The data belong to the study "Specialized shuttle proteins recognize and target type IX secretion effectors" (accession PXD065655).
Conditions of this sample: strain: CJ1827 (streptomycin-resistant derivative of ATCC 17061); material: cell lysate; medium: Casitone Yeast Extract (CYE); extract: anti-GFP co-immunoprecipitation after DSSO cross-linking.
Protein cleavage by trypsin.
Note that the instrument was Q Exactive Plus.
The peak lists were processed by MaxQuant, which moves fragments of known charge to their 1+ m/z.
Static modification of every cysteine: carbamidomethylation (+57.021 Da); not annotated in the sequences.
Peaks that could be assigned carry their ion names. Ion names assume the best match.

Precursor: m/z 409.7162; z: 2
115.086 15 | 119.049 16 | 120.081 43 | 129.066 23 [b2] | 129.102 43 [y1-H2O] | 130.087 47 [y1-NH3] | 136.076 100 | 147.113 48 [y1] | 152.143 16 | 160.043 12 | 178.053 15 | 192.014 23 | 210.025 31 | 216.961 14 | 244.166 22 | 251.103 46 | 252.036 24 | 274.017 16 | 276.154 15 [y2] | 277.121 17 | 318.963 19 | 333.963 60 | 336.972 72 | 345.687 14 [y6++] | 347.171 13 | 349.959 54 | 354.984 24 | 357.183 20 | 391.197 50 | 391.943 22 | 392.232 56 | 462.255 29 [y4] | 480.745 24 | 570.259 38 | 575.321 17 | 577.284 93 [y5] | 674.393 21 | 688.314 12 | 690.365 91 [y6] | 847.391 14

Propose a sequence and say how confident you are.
{"GALDSVEK": "99%"}

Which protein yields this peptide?
Ferredoxin--NADP reductase (Fjoh_1507, A5FJT9), residues 188 to 195.

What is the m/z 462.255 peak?
The signal at m/z 462.255 is annotated y4: the last 4 residues (SVEK), charge 1+.

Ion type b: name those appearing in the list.
b2.